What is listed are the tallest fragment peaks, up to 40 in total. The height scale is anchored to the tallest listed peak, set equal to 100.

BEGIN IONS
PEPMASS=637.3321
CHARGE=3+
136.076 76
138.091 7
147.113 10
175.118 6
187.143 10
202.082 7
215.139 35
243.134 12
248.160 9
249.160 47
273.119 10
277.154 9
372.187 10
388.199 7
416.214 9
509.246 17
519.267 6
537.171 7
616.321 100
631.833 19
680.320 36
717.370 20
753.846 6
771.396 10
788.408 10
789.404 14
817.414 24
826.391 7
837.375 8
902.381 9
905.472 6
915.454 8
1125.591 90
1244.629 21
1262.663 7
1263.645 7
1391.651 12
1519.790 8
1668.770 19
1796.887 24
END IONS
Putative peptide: IYNSAVHPLSFNTFATK (very strong, 99%)
PTMs: none | Theoretical neutral mass: 1908.9734 Da | Error: +0.6 ppm | Matched intensity: 50% | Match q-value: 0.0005 | Source protein: Pectate lyase superfamily protein domain-containing protein (SAMN05444388_11268, A0A1M5TWR4) | Position in protein: 394-410 | Taxon: Flavobacterium johnsoniae
Peak annotations: {"147.113": "y1", "248.160": "y2", "915.454": "y8", "1125.591": "y10", "1262.663": "y11", "631.833": "y11^2+", "1519.790": "y14", "817.414": "y15^2+", "1796.887": "y16", "277.154": "b2", "1244.629": "y11-H2O", "249.160": "a2", "202.082": "int NS", "273.119": "int NSA", "372.187": "int NSAV", "136.076": "immonium Y"}

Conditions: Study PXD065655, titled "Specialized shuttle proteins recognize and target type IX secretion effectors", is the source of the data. Sample organism: Flavobacterium johnsoniae. Conditions of this sample: strain: CJ1827 (streptomycin-resistant derivative of ATCC 17061); material: cell lysate; medium: Casitone Yeast Extract (CYE); extract: anti-GFP co-immunoprecipitation after DSSO cross-linking. Proteolysis: trypsin. Instrument | Q Exactive Plus. These are deconvoluted peaks, so an ion of higher charge, the precursor included, can appear at its 1+ m/z.